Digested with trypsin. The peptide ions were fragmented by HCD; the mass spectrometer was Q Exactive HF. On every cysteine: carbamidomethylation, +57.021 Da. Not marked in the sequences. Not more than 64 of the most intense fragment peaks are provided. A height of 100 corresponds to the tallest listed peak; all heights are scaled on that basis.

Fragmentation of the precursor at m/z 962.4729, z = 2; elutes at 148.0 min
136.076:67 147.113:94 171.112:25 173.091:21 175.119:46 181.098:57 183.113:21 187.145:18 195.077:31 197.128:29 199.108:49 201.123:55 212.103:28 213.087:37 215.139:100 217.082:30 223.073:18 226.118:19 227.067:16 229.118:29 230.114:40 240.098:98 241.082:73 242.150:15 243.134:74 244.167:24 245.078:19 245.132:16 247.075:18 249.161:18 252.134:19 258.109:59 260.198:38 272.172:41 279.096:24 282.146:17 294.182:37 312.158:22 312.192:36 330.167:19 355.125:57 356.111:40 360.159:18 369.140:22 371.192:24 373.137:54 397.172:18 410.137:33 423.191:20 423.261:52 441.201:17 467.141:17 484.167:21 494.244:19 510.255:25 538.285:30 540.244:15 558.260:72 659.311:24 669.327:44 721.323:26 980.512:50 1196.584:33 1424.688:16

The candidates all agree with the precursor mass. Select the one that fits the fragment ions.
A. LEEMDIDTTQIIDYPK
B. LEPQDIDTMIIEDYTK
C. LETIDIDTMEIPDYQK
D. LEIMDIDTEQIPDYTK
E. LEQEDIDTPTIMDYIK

Candidate E: LEQEDIDTPTIMDYIK. Series b and y, matched ions: 3 for A, 2 for B, 2 for C, 2 for D and 10 for E.

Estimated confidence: 99%
Identified fragments: y_1 147.113, y_2 260.198, y_3 423.261, y_4 538.285, y_5 669.327, y_8 980.512, y_10 1196.584, y_12 1424.688, b_2 243.134, b_3 371.192, a_2 215.139, internal PTI-H2O 294.182, internal PTI 312.192, internal IDT 330.167, internal QED-H2O 355.125, internal IMD 360.159, internal QED 373.137, internal MDY 410.137, internal PTIMD 558.260, internal PTIMDY 721.323, Imm-Y 136.076